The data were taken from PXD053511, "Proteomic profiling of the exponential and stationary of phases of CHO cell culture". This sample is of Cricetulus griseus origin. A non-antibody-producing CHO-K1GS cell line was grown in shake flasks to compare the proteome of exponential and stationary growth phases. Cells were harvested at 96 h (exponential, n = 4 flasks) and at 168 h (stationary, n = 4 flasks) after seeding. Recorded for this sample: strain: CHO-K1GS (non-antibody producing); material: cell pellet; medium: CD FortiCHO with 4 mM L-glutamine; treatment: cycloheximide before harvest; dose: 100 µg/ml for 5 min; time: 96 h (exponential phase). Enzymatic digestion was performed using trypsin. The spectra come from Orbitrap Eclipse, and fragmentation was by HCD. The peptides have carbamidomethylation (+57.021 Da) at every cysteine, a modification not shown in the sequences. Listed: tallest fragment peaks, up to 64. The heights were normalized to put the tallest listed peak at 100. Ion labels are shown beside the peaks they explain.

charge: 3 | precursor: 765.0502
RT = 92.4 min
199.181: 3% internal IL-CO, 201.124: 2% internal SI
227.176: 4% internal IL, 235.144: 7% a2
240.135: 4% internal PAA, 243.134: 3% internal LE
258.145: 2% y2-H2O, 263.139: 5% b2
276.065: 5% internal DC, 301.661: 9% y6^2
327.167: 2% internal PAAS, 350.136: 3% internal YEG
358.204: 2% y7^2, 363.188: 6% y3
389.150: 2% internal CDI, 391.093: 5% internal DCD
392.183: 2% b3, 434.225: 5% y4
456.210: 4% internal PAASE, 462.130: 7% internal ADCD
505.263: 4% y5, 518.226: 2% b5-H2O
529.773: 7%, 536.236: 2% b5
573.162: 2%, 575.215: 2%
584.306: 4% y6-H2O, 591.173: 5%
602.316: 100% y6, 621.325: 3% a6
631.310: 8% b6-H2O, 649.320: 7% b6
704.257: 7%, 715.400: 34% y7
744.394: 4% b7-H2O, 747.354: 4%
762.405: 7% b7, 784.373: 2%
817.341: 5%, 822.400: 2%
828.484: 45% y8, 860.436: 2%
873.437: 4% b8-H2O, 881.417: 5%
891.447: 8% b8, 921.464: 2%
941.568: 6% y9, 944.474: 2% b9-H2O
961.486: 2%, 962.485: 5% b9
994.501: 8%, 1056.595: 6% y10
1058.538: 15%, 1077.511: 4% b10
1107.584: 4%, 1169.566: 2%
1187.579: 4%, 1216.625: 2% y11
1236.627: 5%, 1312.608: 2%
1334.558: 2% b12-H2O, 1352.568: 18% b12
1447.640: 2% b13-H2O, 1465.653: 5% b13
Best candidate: VYEGSILEADCDILIPAASEK
Posterior probability: 0.99
Chemical formula: C100H161N23O36S
Monoisotopic mass: 2292.1195 Da
Error: +4.0 ppm
Share of listed intensity explained: 81%
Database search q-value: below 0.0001
Order taken from the database: V1-Y2, G4-S5, S19-K21